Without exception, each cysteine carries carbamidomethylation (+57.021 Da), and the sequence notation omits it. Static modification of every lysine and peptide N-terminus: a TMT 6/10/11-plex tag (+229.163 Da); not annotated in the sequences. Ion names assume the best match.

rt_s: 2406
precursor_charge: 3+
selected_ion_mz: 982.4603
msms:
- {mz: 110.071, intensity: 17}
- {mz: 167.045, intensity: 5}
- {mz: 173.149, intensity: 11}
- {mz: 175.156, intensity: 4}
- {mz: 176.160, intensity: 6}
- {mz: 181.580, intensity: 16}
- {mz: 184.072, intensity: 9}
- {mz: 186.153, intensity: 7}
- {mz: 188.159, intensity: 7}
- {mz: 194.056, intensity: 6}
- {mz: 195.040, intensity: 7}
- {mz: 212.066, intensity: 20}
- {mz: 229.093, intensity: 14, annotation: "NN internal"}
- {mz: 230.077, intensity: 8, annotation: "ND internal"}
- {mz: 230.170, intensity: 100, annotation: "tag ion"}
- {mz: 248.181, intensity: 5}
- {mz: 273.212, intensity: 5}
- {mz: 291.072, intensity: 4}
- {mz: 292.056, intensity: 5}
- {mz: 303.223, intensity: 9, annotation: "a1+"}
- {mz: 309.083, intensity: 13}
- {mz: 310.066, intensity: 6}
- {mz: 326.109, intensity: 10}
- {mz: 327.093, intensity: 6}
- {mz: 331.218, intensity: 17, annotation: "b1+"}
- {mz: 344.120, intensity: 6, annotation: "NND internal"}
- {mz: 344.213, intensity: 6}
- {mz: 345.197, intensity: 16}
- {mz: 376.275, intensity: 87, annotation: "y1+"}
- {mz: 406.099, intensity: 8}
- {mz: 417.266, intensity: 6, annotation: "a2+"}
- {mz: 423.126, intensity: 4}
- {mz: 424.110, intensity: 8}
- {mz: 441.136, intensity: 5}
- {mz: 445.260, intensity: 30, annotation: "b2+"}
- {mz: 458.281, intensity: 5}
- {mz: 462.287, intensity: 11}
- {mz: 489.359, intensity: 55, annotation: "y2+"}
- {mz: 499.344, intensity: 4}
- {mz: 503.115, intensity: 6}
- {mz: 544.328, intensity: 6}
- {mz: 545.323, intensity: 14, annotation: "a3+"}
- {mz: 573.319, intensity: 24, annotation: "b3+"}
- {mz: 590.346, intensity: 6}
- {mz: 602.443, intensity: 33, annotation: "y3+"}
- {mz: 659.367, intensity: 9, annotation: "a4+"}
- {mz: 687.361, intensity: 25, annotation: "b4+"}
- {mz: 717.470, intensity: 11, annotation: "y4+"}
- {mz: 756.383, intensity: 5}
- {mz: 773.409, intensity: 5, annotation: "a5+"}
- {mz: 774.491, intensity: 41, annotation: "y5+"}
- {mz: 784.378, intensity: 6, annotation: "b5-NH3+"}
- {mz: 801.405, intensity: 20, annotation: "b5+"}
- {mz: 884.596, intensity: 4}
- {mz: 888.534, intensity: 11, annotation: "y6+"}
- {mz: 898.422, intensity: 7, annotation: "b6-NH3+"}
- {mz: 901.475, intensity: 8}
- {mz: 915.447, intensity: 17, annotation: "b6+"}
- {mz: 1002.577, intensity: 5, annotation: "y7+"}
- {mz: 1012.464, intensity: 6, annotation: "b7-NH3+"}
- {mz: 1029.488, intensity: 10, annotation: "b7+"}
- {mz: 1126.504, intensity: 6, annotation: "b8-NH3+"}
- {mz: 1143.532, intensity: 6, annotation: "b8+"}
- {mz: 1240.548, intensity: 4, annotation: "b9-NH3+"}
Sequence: TNQNNNNNNDNNNDNNNGDILK (almost certain)
Monoisotopic mass: 2944.3661 Da | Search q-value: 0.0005 | Protein match: Kelch domain-containing protein, putative (PF3D7_1125700, Q8IIA7) | Organism: Plasmodium falciparum | Observed mass: 2944.359 Da | Order not shown by the fragments: N9-N15

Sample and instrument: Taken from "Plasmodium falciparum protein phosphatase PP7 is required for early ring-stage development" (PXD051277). The origin of the sample is Plasmodium falciparum 3D7. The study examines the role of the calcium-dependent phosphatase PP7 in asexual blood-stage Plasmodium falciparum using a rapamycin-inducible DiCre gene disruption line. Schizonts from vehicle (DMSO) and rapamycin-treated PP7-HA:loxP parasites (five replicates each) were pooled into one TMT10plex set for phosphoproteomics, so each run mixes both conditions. Conditions of this sample: strain: 3D7 DiCre PP7-HA:loxP; material: schizonts (saponin-lysed parasite pellet); medium: RPMI 1640 with Albumax II in human erythrocytes; extract: SMOAC phosphopeptide enrichment, basic reversed-phase fractionation; tmt channels: vehicle (DMSO) vs rapamycin-induced PP7 disruption, 5 each; fraction: fraction 4. The protease here was trypsin. Which instrument and fragmentation? Orbitrap Eclipse and HCD.